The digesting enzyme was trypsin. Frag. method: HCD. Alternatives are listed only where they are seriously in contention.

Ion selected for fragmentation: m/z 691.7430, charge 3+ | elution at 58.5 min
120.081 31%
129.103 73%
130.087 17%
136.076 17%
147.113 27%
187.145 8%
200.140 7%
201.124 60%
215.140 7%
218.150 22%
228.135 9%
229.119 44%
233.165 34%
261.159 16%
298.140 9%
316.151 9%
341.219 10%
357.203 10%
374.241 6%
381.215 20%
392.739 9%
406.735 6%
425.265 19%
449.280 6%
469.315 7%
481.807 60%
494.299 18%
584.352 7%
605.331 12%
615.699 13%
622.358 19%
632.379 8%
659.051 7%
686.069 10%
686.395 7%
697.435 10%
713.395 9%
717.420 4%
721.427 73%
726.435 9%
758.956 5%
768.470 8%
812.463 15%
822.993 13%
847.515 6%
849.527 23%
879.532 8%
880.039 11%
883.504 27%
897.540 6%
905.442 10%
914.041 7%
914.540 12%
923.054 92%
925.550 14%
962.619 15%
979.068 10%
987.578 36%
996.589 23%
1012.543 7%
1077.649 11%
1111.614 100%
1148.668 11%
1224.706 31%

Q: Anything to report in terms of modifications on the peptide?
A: None.

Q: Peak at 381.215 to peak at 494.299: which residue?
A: For a gap of 113.084, the match is leucine or isoleucine (L/I), with residue mass 113.084.

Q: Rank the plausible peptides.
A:
1. VESIQRVLADLKVQLYAK: near certain

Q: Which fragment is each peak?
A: 147.11 y(1), 218.15 y(2), 381.22 y(3), 494.30 y(4), 622.36 y(5), 721.43 y(6), 849.53 y(7), 425.27 y(7)²⁺, 481.81 y(8)²⁺, 1148.67 y(10), 822.99 y(14)²⁺, 879.53 y(15)²⁺, 923.05 y(16)²⁺, 987.58 y(17)²⁺, 229.12 b(2), 316.15 b(3), 713.40 b(6), 357.20 b(6)²⁺, 812.46 b(7), 406.74 b(7)²⁺, 925.55 b(8), 996.59 b(9), 1111.61 b(10), 1224.71 b(11), 726.44 b(13)²⁺, 129.10 y(1)-H2O, 130.09 y(1)-NH3, 200.14 y(2)-H2O, 605.33 y(5)-NH3, 914.04 y(16)-H2O²⁺, 914.54 y(16)-NH3²⁺, 979.07 y(17)-NH3²⁺, 298.14 b(3)-H2O, 201.12 a(2), 686.07 p-NH3³⁺, 228.14 internal-VQ, 341.22 internal-VQL, 469.32 internal-LKVQ, 136.08 imm. Y, 880.04 y(15)²⁺+i